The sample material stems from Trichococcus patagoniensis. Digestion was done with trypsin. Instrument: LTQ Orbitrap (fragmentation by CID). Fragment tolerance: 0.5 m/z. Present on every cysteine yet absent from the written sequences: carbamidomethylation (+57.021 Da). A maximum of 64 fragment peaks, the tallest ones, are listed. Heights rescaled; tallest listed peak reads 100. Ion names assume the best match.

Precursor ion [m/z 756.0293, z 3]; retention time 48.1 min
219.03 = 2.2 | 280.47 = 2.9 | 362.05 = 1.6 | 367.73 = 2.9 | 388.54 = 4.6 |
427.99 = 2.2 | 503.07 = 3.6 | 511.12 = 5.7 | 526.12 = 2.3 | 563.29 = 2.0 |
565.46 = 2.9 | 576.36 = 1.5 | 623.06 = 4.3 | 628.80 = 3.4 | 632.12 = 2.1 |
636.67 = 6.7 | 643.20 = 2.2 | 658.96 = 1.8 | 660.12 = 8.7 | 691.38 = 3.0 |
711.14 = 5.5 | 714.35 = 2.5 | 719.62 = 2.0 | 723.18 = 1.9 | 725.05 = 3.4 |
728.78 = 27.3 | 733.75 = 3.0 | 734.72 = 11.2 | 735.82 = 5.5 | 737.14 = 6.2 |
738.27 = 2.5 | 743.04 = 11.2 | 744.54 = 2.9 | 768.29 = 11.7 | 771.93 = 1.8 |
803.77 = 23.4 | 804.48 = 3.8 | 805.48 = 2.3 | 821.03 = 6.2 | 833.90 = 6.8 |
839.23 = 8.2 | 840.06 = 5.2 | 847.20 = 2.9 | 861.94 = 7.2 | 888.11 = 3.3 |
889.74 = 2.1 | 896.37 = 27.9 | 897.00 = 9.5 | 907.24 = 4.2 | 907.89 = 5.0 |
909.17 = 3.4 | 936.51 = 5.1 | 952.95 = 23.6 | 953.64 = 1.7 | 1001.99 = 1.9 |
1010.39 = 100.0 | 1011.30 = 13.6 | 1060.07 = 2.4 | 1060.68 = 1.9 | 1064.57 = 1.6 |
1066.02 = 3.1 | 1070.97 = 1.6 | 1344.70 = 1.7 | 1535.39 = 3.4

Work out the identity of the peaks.
| m/z | ion |
|---|---|
| 711.14 | y13 2+ |
| 768.29 | y14 2+ |
| 803.77 | y15 2+ |
| 839.23 | y16 2+ |
| 896.37 | y17 2+ |
| 952.95 | y18 2+ |
| 1010.39 | y19 2+ |
| 1060.07 | y20 2+ |
| 362.05 | b3 |
| 660.12 | b6 |
| 643.20 | b6-NH3 |
| 714.35 | b7-NH3 |
| 219.03 | a2 |

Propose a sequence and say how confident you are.
M(ox)VDLNAADVEAAMRMVEGTAR
Probability: 99%
Also possible: none

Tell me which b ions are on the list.
b3 and b6.

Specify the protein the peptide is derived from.
Large ribosomal subunit protein uL11 (rplK, A0A2T5IJA7), residues 113 to 133.

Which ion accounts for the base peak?
Identity of m/z 1010.39: y19 2+ - the last 19 residues (DLNAADVEAAMRMVEGTAR), charge 2+.

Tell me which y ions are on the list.
y13, y14, y15, y16, y17, y18, y19 and y20.